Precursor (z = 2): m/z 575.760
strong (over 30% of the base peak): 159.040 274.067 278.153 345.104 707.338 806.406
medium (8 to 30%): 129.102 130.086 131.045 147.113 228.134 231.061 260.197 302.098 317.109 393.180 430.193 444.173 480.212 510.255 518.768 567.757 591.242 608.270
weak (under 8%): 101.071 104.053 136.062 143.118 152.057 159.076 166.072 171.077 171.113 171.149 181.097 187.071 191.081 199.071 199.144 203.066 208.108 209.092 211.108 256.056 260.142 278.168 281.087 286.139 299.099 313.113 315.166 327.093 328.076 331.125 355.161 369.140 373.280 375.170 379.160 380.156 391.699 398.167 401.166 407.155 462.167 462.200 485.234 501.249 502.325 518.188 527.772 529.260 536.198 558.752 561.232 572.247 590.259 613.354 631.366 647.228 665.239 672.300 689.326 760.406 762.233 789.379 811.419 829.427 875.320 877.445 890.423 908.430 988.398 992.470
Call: [Carbamyl]-DDAVVQSDMK (90%)
Theoretical neutral mass: 1149.4972 Da
Explained intensity: 76%
Bond coverage: 9 of 9
From protein: Heat shock cognate 71 kDa protein (HSPA8, P11142)
Taxon: Homo sapiens
Peak identities: 345.104 = b3, 707.338 = y6, 274.067 = b2, 159.040 = b1, 806.406 = y7, 278.153 = y2, 480.212 = y4, 147.113 = y1, 317.109 = a3, 608.270 = y5, 444.173 = b4, 131.045 = a1, 129.102 = y1-H2O, 130.086 = y1-NH3, 591.242 = y5-NH3, 228.134 = int(VQ), 430.193 = int(VQSD), 393.180 = y3, 590.259 = y5-H2O, 877.445 = y8, 992.470 = y9, 327.093 = b3-H2O, 331.125 = int(QSD), 256.056 = b2-H2O, 187.071 = int(DA), 286.139 = int(DAV), 143.118 = int(AV-CO), 159.076 = int(DA-CO), 689.326 = y6-H2O, 171.149 = int(VV-CO), 789.379 = y7-NH3, 313.113 = int(QSD-H2O), 203.066 = int(SD), 462.200 = y4-H2O, 104.053 = imm. M, 171.113 = int(AV), 101.071 = imm. Q, 462.167 = int(QSDM), 260.142 = y2-H2O, 315.166 = int(VQS), 199.144 = int(VV), 375.170 = y3-H2O

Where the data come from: Sample species: Homo sapiens. Conditions of this sample: method: Q Exactive. Fragmentation by HCD.